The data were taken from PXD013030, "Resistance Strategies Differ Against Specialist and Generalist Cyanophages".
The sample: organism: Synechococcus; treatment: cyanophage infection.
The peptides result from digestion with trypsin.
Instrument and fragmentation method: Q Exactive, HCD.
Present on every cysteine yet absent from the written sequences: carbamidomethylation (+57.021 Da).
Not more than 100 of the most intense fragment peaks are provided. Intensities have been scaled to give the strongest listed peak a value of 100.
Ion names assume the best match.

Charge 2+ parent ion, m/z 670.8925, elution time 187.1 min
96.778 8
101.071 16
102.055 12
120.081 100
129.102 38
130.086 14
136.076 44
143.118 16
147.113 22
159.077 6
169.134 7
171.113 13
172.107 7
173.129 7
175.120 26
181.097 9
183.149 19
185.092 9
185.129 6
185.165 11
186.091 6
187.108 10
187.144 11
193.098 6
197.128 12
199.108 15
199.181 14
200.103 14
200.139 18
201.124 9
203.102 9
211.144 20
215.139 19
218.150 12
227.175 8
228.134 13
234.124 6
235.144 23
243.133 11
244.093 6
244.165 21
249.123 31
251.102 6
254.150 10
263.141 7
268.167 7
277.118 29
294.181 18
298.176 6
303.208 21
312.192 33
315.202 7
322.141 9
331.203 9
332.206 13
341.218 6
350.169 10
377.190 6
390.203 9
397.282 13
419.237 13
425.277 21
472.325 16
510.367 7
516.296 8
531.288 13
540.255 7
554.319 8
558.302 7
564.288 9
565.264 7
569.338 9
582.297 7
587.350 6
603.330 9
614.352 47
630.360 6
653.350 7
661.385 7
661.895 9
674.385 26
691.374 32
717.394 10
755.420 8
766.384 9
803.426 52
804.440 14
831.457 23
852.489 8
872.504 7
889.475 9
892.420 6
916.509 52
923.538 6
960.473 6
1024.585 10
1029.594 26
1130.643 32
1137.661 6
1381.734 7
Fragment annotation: y(8) (916.51) | y(7) (803.43) | y(11)^2 (614.35) | b(3) (312.19) | y(10) (1130.64) | y(6) (674.39) | y(1) (175.12) | y(9) (1029.59) | b(4) (425.28) | b(2) (211.14) | a(2) (183.15) | b(3)-H2O (294.18) | y(4) (472.33) | a(4) (397.28) | imm. E (102.06) | y(5)-H2O (569.34) | parent-H2O^2 (661.90) | internal PTLLE (554.32) | y(5) (587.35)
Call: LPTLLESDLLAR
Match probability: 99%
Not ruled out: none in contention
Modified residues: none | Elemental formula: C60H105N15O19 | Theoretical neutral mass: 1339.7711 Da | Error: -0.5 ppm | Matched intensity: 30% | Cleavages seen: 9 of 11 | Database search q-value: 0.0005